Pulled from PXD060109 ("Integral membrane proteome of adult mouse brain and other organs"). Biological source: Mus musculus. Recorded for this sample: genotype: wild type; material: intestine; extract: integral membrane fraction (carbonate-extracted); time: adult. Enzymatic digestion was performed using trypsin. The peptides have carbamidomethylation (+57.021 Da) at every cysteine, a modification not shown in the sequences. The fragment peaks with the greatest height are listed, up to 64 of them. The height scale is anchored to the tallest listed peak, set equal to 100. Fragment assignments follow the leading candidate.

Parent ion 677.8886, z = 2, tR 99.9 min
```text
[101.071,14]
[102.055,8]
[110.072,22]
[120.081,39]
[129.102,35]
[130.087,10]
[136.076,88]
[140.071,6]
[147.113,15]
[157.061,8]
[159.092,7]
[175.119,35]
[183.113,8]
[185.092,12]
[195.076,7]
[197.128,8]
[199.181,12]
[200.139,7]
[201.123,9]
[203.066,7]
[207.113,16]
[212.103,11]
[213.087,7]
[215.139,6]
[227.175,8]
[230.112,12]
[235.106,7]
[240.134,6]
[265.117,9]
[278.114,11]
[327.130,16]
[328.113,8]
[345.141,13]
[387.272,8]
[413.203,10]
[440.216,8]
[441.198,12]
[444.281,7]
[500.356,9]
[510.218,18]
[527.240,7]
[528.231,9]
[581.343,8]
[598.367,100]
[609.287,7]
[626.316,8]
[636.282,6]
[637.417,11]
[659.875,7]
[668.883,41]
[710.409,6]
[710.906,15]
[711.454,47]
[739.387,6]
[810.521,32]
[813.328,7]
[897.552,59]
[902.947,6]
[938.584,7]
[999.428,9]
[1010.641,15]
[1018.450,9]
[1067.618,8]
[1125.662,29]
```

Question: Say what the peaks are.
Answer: 101.07 [a1] | 175.12 [y1] | 183.11 [internal-LS-H2O] | 197.13 [internal-PV] | 201.12 [internal-LS] | 212.10 [b2-H2O] | 213.09 [b2-NH3] | 230.11 [b2] | 327.13 [b3-H2O] | 328.11 [b3-NH3] | 345.14 [b3] | 440.22 [b4-H2O] | 441.20 [b4-NH3] | 528.23 [b5-NH3] | 581.34 [y5-NH3] | 598.37 [y5] | 626.32 [b6-H2O] | 668.88 [precursor-H2O++] | 711.45 [y6] | 810.52 [y7] | 897.55 [y8] | 1010.64 [y9] | 1125.66 [y10]

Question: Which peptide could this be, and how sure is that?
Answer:
  QTDLSVIPVINR [99%]

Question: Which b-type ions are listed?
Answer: b2 and b3.

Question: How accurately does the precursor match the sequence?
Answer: Calc. m/z 677.8881, error +0.8 ppm.

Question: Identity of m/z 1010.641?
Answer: The peak at m/z 1010.641 comes from y9, that is, the last 9 residues (LSVIPVINR), charge 1+.